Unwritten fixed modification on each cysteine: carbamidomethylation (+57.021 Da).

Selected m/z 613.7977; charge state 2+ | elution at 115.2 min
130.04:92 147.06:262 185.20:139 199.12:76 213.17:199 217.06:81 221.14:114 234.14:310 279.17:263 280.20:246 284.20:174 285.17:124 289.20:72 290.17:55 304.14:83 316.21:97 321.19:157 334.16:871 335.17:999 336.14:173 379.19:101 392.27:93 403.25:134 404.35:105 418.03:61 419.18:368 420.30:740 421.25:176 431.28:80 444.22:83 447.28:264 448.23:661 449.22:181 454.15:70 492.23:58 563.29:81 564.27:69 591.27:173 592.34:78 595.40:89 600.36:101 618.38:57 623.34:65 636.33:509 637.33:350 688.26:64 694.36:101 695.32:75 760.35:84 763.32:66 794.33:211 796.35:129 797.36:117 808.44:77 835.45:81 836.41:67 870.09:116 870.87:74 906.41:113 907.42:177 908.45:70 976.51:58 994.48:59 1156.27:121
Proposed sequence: LVAFCPFASSQ, probability 0.99
Molecular formula: C56H83N13O16S; Monoisotopic mass: 1225.5801 Da; Intensity explained: 28%; Cleavages seen: 9 of 10; From protein: Nucleolar protein 56 (NOP56, O00567); Taxon: Homo sapiens; Neutral mass: 1225.581 Da; Specificity: one end was not made by the enzyme
Explained peaks: y1-17 130.04 | y1 147.06 | a2 185.20 | b2 213.17 | y2-17 217.06 | y2 234.14 | b3 284.20 | y3-17 304.14 | y3 321.19 | y4 392.27 | a4 403.25 | b4 431.28 | a5 563.29 | b5 591.27 | b5+i 592.34 | y6-18 618.38 | y6 636.33 | b6 688.26 | y7 796.35 | b7 835.45 | b8 906.41 | b9-17 976.51

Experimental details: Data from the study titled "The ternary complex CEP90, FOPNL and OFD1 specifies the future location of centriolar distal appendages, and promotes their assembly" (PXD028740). The sample derives from Homo sapiens. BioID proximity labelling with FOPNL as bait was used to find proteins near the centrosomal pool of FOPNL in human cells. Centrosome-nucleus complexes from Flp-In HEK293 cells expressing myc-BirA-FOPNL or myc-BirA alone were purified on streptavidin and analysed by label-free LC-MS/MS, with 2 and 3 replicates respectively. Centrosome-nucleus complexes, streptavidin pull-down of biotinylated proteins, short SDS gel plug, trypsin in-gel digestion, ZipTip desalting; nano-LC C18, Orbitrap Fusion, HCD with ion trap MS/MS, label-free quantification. Sample details: strain: HEK293 Flp-In T-REx; material: centrosome-nucleus complexes; extract: streptavidin pull-down (BioID). Proteolytic enzyme: trypsin. Recorded with CID fragmentation (instrument: Orbitrap Fusion). Fragment tolerance: 0.5 m/z.